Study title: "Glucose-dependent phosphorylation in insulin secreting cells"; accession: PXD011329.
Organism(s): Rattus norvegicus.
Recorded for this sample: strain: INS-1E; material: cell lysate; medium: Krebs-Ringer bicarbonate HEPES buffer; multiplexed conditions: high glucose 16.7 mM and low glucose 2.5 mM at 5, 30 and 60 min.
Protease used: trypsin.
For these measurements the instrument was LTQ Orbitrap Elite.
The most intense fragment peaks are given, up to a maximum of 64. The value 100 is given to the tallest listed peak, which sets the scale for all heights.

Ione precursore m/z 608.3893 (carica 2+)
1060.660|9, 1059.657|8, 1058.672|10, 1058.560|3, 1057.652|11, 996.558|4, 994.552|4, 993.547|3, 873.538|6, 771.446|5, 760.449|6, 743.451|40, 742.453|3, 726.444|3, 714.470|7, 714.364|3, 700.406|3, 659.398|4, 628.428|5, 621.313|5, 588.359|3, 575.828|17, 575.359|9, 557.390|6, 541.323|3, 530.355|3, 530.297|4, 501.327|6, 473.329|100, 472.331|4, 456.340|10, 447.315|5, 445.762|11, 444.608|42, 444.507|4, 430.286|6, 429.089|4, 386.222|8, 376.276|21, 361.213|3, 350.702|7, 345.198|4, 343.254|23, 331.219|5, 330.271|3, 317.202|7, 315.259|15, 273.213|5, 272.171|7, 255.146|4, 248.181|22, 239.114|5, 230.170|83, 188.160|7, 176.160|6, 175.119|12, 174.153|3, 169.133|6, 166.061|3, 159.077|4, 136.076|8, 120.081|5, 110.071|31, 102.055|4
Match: [TMT6plex]-IITADPK[TMT6plex]
Confidence: 0.99
Chemical formula: C50[13C]8H100N10[15N]2O15; Neutral mass: 1214.764 Da
Marked peaks:
230.170  whole tag
315.259  a1
343.254  b1
376.276  y1
456.340  b2
473.329  y2
557.390  b3
588.359  y3
628.428  b4
659.398  y4
743.451  b5
760.449  y5
873.538  y6